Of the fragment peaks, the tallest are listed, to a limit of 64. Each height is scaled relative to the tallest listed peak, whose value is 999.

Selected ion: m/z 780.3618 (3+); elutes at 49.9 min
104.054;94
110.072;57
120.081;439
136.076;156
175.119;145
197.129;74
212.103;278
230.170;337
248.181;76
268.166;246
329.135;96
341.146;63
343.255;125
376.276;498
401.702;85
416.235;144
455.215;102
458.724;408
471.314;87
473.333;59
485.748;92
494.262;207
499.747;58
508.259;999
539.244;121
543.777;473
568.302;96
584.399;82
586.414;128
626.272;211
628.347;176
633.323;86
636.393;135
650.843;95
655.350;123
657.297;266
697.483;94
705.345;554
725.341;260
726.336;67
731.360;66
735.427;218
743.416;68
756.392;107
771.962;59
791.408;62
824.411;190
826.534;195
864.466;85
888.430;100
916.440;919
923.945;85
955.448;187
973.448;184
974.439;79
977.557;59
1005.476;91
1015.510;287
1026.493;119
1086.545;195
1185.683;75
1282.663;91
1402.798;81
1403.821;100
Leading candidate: [TMT6plex]-MFFTC[Carbamidomethyl]GPNEAMVVSGFC[Carbamidomethyl]R
ID confidence: almost certain, 99%
Chemical formula: C99[13C]4H156N25[15N]O28S4; Backbone bonds with an ion: 11 of 17; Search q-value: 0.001; Neutral mass: 2338.064 Da; Residues the ladder does not order: M1-F3, P7-E9, G15-C17
Peak assignments: 175.119 [y(1)+] | 539.244 [y(4)+] | 626.272 [y(5)+] | 725.341 [y(6)+] | 824.411 [y(7)+] | 955.448 [y(8)+] | 1026.493 [y(9)+] | 655.350 [b(3)+] | 756.392 [b(4)+] | 916.440 [b(5)+] | 973.448 [b(6)+] | 888.430 [a(5)+] | 341.146 [int PNE] | 104.054 [Imm-M] | 120.081 [Imm-F] | 230.170 [tag ion]

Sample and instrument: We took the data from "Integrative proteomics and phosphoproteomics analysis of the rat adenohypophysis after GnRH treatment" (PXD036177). The sample under study is from Rattus norvegicus. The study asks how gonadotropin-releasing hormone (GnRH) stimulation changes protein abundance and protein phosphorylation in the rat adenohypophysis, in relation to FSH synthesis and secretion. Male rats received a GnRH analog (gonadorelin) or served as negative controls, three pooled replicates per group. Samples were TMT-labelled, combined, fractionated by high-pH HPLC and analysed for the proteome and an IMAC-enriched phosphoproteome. Sample conditions: material: adenohypophysis; multiplexed conditions: negative control and GnRH (gonadorelin) treated. For digestion, trypsin was used. Fragmentation by HCD; spectra measured on Q Exactive HF.